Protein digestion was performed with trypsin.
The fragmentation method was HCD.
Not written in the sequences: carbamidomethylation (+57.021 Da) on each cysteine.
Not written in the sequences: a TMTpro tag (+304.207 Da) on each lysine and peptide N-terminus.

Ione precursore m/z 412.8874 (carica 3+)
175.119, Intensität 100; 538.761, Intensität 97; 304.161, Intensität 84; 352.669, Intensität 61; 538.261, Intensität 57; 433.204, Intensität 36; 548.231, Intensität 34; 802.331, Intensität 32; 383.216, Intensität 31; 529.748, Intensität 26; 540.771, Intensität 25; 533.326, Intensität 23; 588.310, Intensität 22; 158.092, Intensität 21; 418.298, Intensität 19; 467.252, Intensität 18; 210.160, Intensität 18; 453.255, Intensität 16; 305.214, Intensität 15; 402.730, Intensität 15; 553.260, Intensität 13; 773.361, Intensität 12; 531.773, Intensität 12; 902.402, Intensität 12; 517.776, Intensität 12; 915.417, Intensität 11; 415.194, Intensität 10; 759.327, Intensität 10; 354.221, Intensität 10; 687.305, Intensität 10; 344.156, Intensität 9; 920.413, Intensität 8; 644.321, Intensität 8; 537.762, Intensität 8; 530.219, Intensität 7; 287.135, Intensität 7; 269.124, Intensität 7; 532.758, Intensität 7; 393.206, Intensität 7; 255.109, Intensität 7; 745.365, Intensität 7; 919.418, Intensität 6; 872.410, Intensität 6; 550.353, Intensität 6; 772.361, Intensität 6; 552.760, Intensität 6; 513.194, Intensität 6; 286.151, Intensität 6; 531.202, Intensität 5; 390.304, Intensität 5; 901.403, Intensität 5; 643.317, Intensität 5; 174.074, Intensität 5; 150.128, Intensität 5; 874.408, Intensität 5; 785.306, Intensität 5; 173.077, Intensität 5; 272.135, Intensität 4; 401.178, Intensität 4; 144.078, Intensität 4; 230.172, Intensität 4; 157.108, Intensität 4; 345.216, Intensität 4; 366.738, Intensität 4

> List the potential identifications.
LDRDEER, probability 99%

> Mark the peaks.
[(157.108, "y1-H2O"), (158.092, "y1-NH3"), (175.119, "y1"), (272.135, "internal DR"), (286.151, "y2-H2O"), (287.135, "y2-NH3"), (304.161, "y2"), (305.214, "tag ion"), (344.156, "y5-NH3^2"), (345.216, "b3^2"), (352.669, "y5^2"), (390.304, "a1"), (401.178, "y6-H2O^2"), (402.730, "b4^2"), (415.194, "y3-H2O"), (418.298, "b1"), (433.204, "y3"), (467.252, "b5^2"), (530.219, "y4-H2O"), (531.202, "y4-NH3"), (531.773, "b6^2"), (533.326, "b2"), (548.231, "y4"), (687.305, "y5-NH3"), (802.331, "y6-NH3")]

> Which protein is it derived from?
Ubiquitin carboxyl-terminal hydrolase 8 (Usp8, Q80U87), residues 52 to 58.